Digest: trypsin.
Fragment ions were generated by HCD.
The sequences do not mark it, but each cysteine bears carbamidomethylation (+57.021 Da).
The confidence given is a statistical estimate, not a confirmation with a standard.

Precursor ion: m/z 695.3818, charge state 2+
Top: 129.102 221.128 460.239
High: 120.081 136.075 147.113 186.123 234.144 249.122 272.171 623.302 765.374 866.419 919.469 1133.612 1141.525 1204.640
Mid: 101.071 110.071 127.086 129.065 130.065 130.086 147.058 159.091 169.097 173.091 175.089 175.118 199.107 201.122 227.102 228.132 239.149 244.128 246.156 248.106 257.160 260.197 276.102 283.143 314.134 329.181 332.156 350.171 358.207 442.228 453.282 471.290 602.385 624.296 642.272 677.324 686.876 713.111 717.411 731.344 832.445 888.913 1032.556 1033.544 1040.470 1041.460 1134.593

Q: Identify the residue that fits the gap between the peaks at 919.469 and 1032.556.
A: The interval measures 113.087 and matches leucine or isoleucine (L/I), residue mass 113.084.

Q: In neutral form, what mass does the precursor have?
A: Using (m/z − 1.00728) × 2, the mass is 1388.749 Da.

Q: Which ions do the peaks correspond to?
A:
129.10,y1-18
130.09,y1-17
147.11,y1
169.10,b2-17
186.12,b2
239.15,b3-18
257.16,b3
260.20,y2
358.21,b4
453.28,b5-18
460.24,y9^2+
471.29,b5
602.39,y6
717.41,y7
832.45,y8
919.47,y9
1032.56,y10
1133.61,y11
1204.64,y12

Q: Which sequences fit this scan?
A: GKATISN[Deamidated]DGATILK
Estimated confidence: firm, 99%

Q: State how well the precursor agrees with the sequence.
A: The error is -1.5 ppm, given a calculated m/z of 695.3828.

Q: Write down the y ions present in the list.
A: y1, y2, y6, y7, y8, y9, y10, y11 and y12.